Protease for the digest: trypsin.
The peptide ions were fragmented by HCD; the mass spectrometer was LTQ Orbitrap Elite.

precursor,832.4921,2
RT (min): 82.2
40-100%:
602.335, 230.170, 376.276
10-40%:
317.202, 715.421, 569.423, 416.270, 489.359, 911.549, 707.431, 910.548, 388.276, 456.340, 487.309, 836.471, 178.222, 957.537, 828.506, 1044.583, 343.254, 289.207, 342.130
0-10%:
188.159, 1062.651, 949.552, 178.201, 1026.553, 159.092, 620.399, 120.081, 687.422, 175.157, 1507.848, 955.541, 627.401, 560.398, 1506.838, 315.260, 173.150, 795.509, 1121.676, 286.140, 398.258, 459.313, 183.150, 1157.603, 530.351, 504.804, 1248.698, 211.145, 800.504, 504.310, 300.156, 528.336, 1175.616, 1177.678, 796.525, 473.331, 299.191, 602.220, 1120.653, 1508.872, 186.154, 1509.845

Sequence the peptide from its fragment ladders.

The precursor ion (m/z 832.4921, charge 2+) has a neutral mass of 1662.970 Da.

Stepping through the y ions from the C-terminus, beginning from water plus a proton (19.018):
y1 376.276: +357.258 = K(+229.16)
y2 489.359: +113.083 = L/I
y3 620.399: +131.040 = M
y4 707.431: +87.032 = S
y5 836.471: +129.040 = E
y6 949.552: +113.081 = L/I
y7 1062.651: +113.099 = L/I
y8 1177.678: +115.027 = D
y9 1248.698: +71.020 = A
Delta (MH+ - last y): 415.28 = perhaps S + V, after taking off the terminal +229.16 (order unknown)

The b ions, taken from the N-terminus, build up from a proton (1.007):
b1 317.202: +316.195 = S with the terminal +229.16
b2 416.270: +99.068 = V
b3 487.309: +71.039 = A
b4 602.335: +115.026 = D
b5 715.421: +113.086 = L/I
b6 828.506: +113.085 = L/I
b7 957.537: +129.031 = E
b8 1044.583: +87.046 = S
b9 1175.616: +131.033 = M
How far from the last b ion to MH+ minus water? 470.35 = perhaps K(+229.16) + L/I (order unknown)

Record: peptide [TMT6plex]-SVADLIESMLK[TMT6plex], matched; mass 1662.963 Da, calculated. Note that the steps do not separate L from I.

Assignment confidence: very high, 99%
Labelled peaks:
| m/z | ion |
|---|---|
| 376.276 | y1 |
| 489.359 | y2 |
| 620.399 | y3 |
| 707.431 | y4 |
| 836.471 | y5 |
| 949.552 | y6 |
| 1062.651 | y7 |
| 1177.678 | y8 |
| 1248.698 | y9 |
| 317.202 | b1 |
| 416.270 | b2 |
| 487.309 | b3 |
| 602.335 | b4 |
| 715.421 | b5 |
| 828.506 | b6 |
| 957.537 | b7 |
| 1044.583 | b8 |
| 1175.616 | b9 |
| 398.258 | b2-H2O |
| 1026.553 | b8-H2O |
| 1157.603 | b9-H2O |
| 289.207 | a1 |
| 388.276 | a2 |
| 459.313 | a3 |
| 687.422 | a5 |
| 800.504 | a6 |
| 286.140 | internal VAD |
| 300.156 | internal ADL |
| 230.170 | intact tag |